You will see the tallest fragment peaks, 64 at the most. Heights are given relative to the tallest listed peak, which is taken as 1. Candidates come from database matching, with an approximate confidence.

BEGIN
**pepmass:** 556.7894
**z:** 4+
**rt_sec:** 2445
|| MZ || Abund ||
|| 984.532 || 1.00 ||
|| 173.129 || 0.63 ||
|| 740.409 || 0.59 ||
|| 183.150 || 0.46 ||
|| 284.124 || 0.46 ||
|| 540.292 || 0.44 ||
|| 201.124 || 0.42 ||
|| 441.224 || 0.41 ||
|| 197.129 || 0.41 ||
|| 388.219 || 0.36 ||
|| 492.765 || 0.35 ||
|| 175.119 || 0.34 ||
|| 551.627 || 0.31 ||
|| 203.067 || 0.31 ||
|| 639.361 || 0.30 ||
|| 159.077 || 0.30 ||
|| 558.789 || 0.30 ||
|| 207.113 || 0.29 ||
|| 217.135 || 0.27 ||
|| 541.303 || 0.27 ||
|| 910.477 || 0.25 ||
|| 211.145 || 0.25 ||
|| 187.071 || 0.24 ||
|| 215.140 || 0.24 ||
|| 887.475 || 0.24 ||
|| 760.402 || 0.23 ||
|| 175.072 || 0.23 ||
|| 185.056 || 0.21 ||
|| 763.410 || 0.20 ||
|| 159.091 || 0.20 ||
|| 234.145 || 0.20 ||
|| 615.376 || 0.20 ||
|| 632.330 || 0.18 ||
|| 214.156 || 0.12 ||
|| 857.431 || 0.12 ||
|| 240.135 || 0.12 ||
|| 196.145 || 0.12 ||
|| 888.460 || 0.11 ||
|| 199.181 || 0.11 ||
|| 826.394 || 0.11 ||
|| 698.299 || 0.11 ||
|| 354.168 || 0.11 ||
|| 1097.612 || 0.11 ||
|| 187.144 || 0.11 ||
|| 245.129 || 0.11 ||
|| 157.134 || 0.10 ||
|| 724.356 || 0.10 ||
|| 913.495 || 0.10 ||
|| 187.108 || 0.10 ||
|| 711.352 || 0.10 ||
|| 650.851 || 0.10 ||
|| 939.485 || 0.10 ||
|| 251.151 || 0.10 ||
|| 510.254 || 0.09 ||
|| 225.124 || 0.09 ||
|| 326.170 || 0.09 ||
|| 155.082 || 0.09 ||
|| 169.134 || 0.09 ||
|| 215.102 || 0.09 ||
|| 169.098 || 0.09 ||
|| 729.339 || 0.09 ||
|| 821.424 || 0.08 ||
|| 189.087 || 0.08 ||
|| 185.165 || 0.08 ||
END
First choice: DSVPLDDQEKLPFTVVHER
Estimated confidence: secure
Alternative assignments: nothing close
PTMs: none
Monoisotopic mass: 2223.1172 Da
Precursor mass error: +5.1 ppm
Matched intensity: 37%
Bond coverage: 9 of 18
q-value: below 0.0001
Protein match: GPI-anchor transamidase component PIGS (Pigs, Q6PD26)
Position in protein: 72-90
Organism: Mus musculus
Neutral mass: 2223.128 Da
Residues whose order the peaks leave open: D1-S2, V3-K10, H17-E18
Matched peaks: a2 = 175.072; y1 = 175.119; b2-H2O = 185.056; b2 = 203.067; b3-H2O = 284.124; internal PLD = 326.170; y3 = 441.224; y8++ = 492.765; y4 = 540.292; y5 = 639.361; internal PLDDQE = 698.299; y6 = 740.409; y7 = 887.475; y8 = 984.532; y9 = 1097.612

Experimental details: The sample was prepared from Mus musculus. The study asks how glucose availability shapes the cargo of extracellular vesicles released by gastric cancer cells. GAN-KP mouse gastric cancer cells were cultured in normal glucose, high glucose or long-term high glucose (a model of chronic diabetes), and EVs from the conditioned media were profiled by proteomics and transcriptomics. The sample: strain: GAN-KP gastric cancer cells; material: extracellular vesicles from conditioned medium. Peptides were produced with trypsin as the protease. Mass spectrometer used: Q Exactive.